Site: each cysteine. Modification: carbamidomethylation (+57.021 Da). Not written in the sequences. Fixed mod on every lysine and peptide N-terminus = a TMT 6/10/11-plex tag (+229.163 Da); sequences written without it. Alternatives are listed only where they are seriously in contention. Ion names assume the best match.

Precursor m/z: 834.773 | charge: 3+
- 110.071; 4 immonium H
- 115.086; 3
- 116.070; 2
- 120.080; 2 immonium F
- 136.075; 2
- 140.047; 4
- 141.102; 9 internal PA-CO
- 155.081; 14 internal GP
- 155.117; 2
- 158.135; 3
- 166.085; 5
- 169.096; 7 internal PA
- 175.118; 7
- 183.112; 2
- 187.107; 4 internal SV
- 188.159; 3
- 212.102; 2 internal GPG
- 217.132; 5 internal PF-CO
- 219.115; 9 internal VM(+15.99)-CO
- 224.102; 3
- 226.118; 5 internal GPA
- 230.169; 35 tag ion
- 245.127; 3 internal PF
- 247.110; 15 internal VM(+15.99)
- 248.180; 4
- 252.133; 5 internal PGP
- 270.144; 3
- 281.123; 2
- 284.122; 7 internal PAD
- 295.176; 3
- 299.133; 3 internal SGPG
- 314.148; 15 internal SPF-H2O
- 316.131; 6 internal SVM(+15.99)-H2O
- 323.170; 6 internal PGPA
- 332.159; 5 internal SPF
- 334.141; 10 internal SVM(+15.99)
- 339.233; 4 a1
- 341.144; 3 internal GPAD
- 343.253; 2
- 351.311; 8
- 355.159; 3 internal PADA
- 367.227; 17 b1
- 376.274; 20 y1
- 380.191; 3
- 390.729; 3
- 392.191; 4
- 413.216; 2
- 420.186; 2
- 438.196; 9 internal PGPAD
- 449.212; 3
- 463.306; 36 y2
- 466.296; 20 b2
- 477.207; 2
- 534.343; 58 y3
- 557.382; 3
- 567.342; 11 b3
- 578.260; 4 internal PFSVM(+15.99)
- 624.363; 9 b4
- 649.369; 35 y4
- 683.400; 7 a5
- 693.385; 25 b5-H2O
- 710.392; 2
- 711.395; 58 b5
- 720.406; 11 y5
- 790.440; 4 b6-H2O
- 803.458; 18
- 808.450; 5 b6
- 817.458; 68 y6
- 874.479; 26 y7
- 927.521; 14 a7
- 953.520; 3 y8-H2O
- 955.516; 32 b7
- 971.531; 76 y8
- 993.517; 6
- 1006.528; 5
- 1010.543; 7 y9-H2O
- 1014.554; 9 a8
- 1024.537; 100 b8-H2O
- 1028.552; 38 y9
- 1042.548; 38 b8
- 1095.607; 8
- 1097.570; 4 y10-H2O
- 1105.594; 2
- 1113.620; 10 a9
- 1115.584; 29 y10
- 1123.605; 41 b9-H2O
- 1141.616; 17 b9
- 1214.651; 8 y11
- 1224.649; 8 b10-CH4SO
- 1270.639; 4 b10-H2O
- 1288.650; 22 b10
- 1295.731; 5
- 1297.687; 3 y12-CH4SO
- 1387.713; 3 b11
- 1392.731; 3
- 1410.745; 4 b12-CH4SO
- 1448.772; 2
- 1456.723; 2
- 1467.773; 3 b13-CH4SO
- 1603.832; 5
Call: HVTGSPFSVM(+15.99)VSGPGPADASK
Posterior probability: 99%
Theoretical neutral mass: 2501.2990 Da
Share of listed intensity explained: 88%
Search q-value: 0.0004
Organism: Nematostella vectensis
Order not fixed by the main ion series: none

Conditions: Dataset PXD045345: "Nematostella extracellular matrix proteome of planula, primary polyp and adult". Sample organism: Nematostella vectensis. The sample: material: decellularized mesoglea (extracellular matrix). Digested with trypsin. Data acquired on Q Exactive.